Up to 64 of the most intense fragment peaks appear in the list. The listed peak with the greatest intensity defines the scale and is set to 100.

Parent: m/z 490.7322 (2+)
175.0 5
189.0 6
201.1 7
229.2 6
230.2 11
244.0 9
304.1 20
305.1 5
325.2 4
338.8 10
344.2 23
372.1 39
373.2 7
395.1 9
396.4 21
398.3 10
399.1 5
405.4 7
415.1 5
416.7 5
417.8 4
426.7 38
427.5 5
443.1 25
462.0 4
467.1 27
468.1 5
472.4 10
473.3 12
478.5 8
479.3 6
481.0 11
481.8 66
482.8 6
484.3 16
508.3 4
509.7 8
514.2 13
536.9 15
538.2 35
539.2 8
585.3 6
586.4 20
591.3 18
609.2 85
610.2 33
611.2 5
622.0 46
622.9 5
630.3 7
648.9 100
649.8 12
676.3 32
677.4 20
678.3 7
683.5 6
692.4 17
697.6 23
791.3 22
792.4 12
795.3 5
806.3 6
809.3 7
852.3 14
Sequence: GAGWAAYER (very high)
Calculated monoisotopic mass: 979.4512 Da
Matched intensity: 43%
Bonds covered: 7 of 8
Protein: Uridine 5'-monophosphate synthase (KP509_27G060200, A0A8T2RIA9)
Position in protein: 463-471
Species: Ceratopteris richardii
Neutral mass: 979.450 Da
Order taken from the database: G1-A2
Fragment annotation:
| m/z | ion |
|---|---|
| 175.0 | y1+ |
| 304.1 | y2+ |
| 372.1 | b4+ |
| 373.2 | b4+ iso1 |
| 398.3 | y6++ |
| 415.1 | a5+ |
| 426.7 | y7++ |
| 443.1 | b5+ |
| 467.1 | y3+ |
| 468.1 | y3+ iso1 |
| 481.8 | p-H2O++ |
| 514.2 | b6+ |
| 538.2 | y4+ |
| 539.2 | y4+ iso1 |
| 609.2 | y5+ |
| 610.2 | y5+ iso1 |
| 795.3 | y6+ |
| 806.3 | b8+ |
| 852.3 | y7+ |

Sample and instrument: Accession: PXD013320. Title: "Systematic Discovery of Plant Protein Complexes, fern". The specimen is from Ceratopteris richardii. Sample conditions: run type: fraction series; material: frond extract; extract: native extract, size exclusion chromatography. The proteins were cleaved with trypsin. Instrument for these spectra: Orbitrap Fusion. Fragment m/z values are accurate only to about 0.5.